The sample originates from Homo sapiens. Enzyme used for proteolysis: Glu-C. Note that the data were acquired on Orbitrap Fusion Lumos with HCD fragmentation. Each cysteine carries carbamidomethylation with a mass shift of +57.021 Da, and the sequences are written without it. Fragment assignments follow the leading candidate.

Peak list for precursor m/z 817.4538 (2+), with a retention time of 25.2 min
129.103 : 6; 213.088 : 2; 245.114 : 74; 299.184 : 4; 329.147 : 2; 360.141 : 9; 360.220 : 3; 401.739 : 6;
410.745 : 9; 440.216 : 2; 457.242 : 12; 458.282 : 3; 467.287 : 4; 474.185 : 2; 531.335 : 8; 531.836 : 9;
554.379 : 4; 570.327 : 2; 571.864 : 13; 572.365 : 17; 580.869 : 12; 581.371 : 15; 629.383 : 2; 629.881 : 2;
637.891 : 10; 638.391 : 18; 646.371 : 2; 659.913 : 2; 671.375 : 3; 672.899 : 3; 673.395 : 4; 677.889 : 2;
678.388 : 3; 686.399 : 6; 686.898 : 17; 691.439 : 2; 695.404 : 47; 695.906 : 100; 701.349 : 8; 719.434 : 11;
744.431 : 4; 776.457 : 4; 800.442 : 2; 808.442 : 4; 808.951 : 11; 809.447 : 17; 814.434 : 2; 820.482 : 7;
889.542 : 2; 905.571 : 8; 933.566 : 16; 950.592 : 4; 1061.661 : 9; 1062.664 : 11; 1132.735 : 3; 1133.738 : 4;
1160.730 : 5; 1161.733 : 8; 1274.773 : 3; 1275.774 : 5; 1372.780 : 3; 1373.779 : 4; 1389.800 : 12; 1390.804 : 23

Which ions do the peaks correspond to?
245.11	y2 +PE
360.14	y3 +D
474.19	y4 +N
701.35	y6 +KV
814.43	y7 +I
299.18	b3 +AAR
719.43	b7
360.22	b7++
820.48	b8 +T
410.75	b8++
933.57	b9 +I
467.29	b9++
1061.66	b10 +K
531.34	b10++
1160.73	b11 +V
580.87	b11++
1274.77	b12 +N
637.89	b12++
1389.80	b13 +D
695.40	b13++
401.74	b8-H2O++
458.28	b9-H2O++
571.86	b11-H2O++
629.38	b12-NH3++
1372.78	b13-NH3
686.40	b13-H2O++
686.90	b13-NH3++
691.44	a7
905.57	a9
1132.74	a11
808.95	p-NH3++
213.09	int(DP)
329.15	int(VND)
457.24	int(KVND)
531.84	b10++ 13C
572.37	b11-H2O++ 13C
581.37	b11++ 13C
629.88	b12-NH3++ 13C
809.45	p-NH3++ 13C
1062.66	b10 13C
1133.74	a11 13C
1373.78	b13-NH3 13C

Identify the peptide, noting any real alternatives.
* AARLGIHTIKVNDPE (confidence 99%)

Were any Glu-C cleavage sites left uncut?
No, none.